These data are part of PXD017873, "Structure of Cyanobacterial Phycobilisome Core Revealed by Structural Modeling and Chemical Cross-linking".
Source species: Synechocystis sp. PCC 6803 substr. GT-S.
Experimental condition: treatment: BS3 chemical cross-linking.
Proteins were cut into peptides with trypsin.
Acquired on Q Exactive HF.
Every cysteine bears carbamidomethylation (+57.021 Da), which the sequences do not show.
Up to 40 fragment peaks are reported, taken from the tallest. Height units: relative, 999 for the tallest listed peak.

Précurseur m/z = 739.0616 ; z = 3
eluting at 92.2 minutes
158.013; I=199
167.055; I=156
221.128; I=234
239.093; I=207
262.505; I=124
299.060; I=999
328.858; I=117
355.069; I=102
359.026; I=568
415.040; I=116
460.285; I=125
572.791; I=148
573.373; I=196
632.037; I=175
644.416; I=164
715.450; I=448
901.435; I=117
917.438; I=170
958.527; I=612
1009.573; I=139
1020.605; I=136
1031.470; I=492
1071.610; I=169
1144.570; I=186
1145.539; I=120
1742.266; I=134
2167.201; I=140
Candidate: TPGFSGADLANLLNEAAILTAR, probability 0.90
Error: -0.7 ppm
Share of listed intensity explained: 39%
Bond coverage: 8 of 21
Organism: Synechocystis sp.
Observed mass: 2214.163 Da
What each peak is:
y4	460.285
y5	573.373
y6	644.416
y7	715.450
b10	917.438
y9	958.527
b11	1031.470
y10	1071.610
b12	1144.570